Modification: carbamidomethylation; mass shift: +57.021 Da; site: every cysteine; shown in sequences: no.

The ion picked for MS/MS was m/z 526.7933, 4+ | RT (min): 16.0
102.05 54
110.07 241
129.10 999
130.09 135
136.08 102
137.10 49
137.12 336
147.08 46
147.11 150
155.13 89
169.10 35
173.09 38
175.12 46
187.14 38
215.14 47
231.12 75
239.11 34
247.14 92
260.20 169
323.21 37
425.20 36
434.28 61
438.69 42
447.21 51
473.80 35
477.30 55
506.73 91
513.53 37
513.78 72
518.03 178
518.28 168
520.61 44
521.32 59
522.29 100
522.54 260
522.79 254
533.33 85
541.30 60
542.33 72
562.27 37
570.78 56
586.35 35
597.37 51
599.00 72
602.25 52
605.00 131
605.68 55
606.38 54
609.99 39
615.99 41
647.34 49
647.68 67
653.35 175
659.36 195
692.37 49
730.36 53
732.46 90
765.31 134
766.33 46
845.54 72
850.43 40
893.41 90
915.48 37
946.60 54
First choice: KYSGREGDKHTLSKKELK
Probability: 99%
Elemental formula: C91H154N28O29; Taxon: Homo sapiens; Observed mass: 2103.144 Da
Matched peaks:
102.05 54 E immonium
110.07 241 H immonium
129.10 999 y1-H2O
130.09 135 y1-NH3
136.08 102 Y immonium
137.10 49 none
137.12 336 none
147.08 46 none
147.11 150 y1
155.13 89 none
169.10 35 none
173.09 38 none
175.12 46 none
187.14 38 none
215.14 47 none
231.12 75 none
239.11 34 none
247.14 92 none
260.20 169 y2
323.21 37 none
425.20 36 none
434.28 61 none
438.69 42 b8-NH3^2+
447.21 51 b8^2+
473.80 35 y8^2+
477.30 55 none
506.73 91 none
513.53 37 none
513.78 72 none
518.03 178 none
518.28 168 none
520.61 44 none
521.32 59 none
522.29 100 precursor-H2O^4+
522.54 260 precursor-NH3^4+
522.79 254 precursor-NH3^4+ iso1
533.33 85 y9-H2O^2+
541.30 60 none
542.33 72 y9^2+
562.27 37 none
570.78 56 b10-H2O^2+
586.35 35 none
597.37 51 y10-H2O^2+
599.00 72 none
602.25 52 none
605.00 131 y16^3+
605.68 55 none
606.38 54 y10^2+
609.99 39 none
615.99 41 none
647.34 49 none
647.68 67 none
653.35 175 b17^3+
659.36 195 y17^3+
692.37 49 none
730.36 53 none
732.46 90 y6
765.31 134 none
766.33 46 none
845.54 72 y7
850.43 40 none
893.41 90 b8
915.48 37 none
946.60 54 y8

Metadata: The sample originates from Homo sapiens. Sample details: material: cell lysate; method: SILAC, Q Exactive; silac pair: MCF-10A vs MCF-7. Frag. method: HCD.